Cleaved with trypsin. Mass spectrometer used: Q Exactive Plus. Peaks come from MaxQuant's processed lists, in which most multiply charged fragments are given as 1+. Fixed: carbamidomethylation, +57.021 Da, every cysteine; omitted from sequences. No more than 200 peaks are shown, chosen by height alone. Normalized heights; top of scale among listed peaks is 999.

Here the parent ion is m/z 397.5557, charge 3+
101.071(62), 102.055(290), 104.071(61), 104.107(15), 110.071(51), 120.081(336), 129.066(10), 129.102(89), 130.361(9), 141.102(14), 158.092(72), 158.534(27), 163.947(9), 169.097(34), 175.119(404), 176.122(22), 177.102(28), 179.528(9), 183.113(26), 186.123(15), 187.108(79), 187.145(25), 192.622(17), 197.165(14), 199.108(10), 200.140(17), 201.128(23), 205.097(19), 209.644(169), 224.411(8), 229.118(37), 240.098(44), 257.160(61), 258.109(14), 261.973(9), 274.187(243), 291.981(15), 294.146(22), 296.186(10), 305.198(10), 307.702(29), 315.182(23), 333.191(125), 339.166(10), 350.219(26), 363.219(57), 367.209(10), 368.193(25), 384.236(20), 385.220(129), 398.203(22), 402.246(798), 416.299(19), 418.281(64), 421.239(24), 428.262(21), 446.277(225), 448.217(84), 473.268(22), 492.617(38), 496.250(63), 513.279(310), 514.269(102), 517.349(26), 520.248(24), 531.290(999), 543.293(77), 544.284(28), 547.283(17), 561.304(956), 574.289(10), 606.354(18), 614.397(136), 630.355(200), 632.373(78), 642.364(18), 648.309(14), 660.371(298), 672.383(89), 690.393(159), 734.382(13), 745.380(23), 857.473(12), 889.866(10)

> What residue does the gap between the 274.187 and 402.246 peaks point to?
With a residue mass of 128.059, glutamine (Q) matches the gap of 128.059.

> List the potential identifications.
KGFIDVEQVR
Conf.: 99%

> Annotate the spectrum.
y1 175.119, y2 274.187, y3 402.246, y4 531.290, y5 630.355, y6 745.380, b2 186.123, b3 333.191, b4 446.277, b5 561.304, b6 660.371, y1-17 158.092, y2-17 257.160, y3-18 384.236, y3-17 385.220, y4-18 513.279, y4-17 514.269, b2-17 169.097, b3-18 315.182, b4-18 428.262, b5-18 543.293, b5-17 544.284, b6-18 642.364, a3 305.198, a4 418.281, a6 632.373, int. GF-28 177.102, int. GF 205.097, int. ID 229.118, int. EQ-18 240.098, int. EQ 258.109, immonium Q 101.071, immonium E 102.055, immonium F 120.081, y1 isotope 176.122

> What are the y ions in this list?
y1, y2, y3, y4, y5 and y6.

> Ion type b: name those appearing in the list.
b2, b3, b4, b5 and b6.